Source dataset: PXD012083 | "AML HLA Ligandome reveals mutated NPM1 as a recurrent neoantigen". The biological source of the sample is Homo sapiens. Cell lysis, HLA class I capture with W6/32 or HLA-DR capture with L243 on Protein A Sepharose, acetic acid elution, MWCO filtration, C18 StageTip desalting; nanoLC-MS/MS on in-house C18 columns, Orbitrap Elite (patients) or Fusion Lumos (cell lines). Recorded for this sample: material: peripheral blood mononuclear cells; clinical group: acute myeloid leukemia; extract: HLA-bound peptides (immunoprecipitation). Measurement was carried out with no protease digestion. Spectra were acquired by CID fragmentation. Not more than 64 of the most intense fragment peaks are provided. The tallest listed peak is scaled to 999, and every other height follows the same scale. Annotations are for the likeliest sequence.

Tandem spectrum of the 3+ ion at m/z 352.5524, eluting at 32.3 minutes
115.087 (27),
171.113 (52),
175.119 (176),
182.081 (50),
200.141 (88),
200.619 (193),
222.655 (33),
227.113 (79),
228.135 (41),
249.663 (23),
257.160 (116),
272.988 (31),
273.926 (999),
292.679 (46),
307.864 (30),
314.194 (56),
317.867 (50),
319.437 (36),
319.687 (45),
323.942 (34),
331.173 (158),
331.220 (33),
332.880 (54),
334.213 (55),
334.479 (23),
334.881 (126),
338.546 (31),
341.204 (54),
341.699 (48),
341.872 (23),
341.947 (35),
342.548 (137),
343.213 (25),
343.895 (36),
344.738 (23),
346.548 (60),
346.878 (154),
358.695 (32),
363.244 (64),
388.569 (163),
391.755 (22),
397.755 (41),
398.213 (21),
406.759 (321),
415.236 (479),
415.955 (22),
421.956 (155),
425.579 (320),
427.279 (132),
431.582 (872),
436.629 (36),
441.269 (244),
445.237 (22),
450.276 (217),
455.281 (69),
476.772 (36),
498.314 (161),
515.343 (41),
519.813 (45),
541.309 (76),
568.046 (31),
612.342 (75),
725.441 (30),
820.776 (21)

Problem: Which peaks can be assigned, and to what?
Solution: 175.119 [y(1)+ +R], 331.220 [y(2)+ +R], 222.655 [y(3)++ +I], 515.343 [y(4)+ +A], 363.244 [y(6)++ +PL], 406.759 [y(7)++ +S], 331.173 [b(3)+ +SRS], 541.309 [b(5)+ +PL], 612.342 [b(6)+ +A], 725.441 [b(7)+ +I], 441.269 [b(8)++ +R], 314.194 [y(2)-NH3+], 427.279 [y(3)-NH3+], 498.314 [y(4)-NH3+], 249.663 [y(4)-NH3++], 397.755 [y(7)-H2O++], 227.113 [b(2)-NH3+], 346.548 [parent-H2O+++], 346.878 [parent-NH3+++]

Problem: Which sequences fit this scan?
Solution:
#1 SRSPLAIRR, almost certain, 99%

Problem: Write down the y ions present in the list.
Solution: y1, y2, y3, y4, y6 and y7.

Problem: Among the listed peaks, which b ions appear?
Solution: b3, b5, b6, b7 and b8.

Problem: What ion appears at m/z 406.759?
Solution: m/z 406.759, ion y(7)++, the last 7 residues (SPLAIRR), charge 2+.

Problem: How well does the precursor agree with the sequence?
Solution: m/z calculated: 352.5526. Resulting error: -0.6 ppm.